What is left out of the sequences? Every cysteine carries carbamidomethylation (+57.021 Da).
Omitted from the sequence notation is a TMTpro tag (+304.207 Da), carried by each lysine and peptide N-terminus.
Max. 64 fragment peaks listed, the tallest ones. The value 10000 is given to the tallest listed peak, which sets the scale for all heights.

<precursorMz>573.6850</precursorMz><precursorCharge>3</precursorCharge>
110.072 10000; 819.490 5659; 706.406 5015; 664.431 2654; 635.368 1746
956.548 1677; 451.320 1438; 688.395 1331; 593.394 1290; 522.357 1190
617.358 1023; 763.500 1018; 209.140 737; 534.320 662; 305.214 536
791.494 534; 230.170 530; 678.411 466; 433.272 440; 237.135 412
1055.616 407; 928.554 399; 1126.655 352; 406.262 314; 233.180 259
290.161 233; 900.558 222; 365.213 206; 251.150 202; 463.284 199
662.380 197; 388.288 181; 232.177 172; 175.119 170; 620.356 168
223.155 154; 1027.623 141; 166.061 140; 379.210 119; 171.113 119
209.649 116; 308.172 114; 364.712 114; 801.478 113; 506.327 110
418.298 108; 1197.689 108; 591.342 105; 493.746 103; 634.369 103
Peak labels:
110.072	imm H
171.113	int VA
209.140	int HV-CO
223.155	int LH-CO
237.135	int HV
251.150	int LH
305.214	intact tag
308.172	int HVA
379.210	int HVAA
406.262	b1
451.320	y1
463.284	b2
506.327	a3
522.357	y2
534.320	b3
593.394	y3
617.358	b4-H2O
635.368	b4
664.431	y4
678.411	a5
688.395	b5-H2O
706.406	b5
763.500	y5
791.494	a6
801.478	b6-H2O
819.490	b6
900.558	y6
928.554	a7
956.548	b7
1027.623	a8
1055.616	b8
1126.655	b9
1197.689	b10
Matches:
1. TGATALHVAAAK - very high, 99%
Precursor mass error: -0.2 ppm
Bond coverage: 11 of 11
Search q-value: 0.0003
Residues the ladder does not order: none

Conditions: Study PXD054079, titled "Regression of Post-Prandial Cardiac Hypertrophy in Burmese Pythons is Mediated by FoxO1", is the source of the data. The sample analysed here came from Python bivittatus. Sample conditions: material: heart ventricle tissue; mixed: pooled feeding timepoints (TMT multiplex). Protein cleavage by trypsin. These spectra were measured on Q Exactive HF-X. Processing: isotope clusters collapsed and converted to charge 1; other peaks left as measured.